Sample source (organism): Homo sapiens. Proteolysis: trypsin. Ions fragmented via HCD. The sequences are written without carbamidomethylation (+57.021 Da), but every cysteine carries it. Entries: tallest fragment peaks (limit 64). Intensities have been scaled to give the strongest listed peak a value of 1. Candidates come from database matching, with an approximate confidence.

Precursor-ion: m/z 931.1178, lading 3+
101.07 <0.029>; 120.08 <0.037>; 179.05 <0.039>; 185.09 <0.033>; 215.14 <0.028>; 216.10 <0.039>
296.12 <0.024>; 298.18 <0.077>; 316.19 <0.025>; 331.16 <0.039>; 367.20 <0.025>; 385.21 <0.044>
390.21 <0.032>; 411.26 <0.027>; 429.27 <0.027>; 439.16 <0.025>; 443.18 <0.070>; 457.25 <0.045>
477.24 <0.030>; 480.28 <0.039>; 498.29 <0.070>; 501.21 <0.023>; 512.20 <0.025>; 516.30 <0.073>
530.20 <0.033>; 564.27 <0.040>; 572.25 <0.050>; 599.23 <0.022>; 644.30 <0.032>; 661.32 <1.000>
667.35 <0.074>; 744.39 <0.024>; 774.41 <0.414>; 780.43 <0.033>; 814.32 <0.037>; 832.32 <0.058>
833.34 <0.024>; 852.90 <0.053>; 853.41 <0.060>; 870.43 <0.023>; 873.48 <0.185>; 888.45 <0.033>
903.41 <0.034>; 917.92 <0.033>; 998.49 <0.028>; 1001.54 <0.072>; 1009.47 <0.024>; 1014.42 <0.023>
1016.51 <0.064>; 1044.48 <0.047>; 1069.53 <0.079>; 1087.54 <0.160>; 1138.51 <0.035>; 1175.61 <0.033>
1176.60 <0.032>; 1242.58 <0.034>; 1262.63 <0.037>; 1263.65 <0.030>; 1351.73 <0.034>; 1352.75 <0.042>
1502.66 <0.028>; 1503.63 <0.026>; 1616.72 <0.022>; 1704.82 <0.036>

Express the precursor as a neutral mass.
2790.332 Da. Working: subtract the proton mass 1.00728 from the m/z, then multiply by 3.

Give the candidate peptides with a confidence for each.
#1 ITTLSPMGSGAAPSEESSSQVLPSSSQR: confident, 99%

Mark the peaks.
{"661.32": "y(6)", "774.41": "y(7)", "873.48": "y(8)", "1087.54": "b(12)", "1069.53": "b(12)-H2O", "298.18": "b(3)-H2O", "516.30": "b(5)", "1001.54": "y(9)", "443.18": "internal PSEE", "498.29": "b(5)-H2O", "1016.51": "b(11)", "853.41": "y(16)++ isotope", "852.90": "y(16)++", "385.21": "internal LPSS", "564.27": "y(5)", "331.16": "y(6)++", "216.10": "internal SQ", "1262.63": "y(12)", "1138.51": "y(23)++", "888.45": "b(9)", "530.20": "internal PSEES", "185.09": "internal SP", "390.21": "y(3)", "644.30": "y(6)-NH3", "477.24": "y(4)", "101.07": "imm Q", "215.14": "b(2)", "998.49": "b(11)-H2O", "429.27": "b(4)", "411.26": "b(4)-H2O", "316.19": "b(3)", "744.39": "b(7)", "501.21": "internal PMGSGA", "870.43": "b(9)-H2O"}

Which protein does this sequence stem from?
KAT8 regulatory NSL complex subunit 3 (KANSL3, Q9P2N6), residues 872 to 899.

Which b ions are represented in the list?
b2, b3, b4, b5, b7, b9, b11 and b12.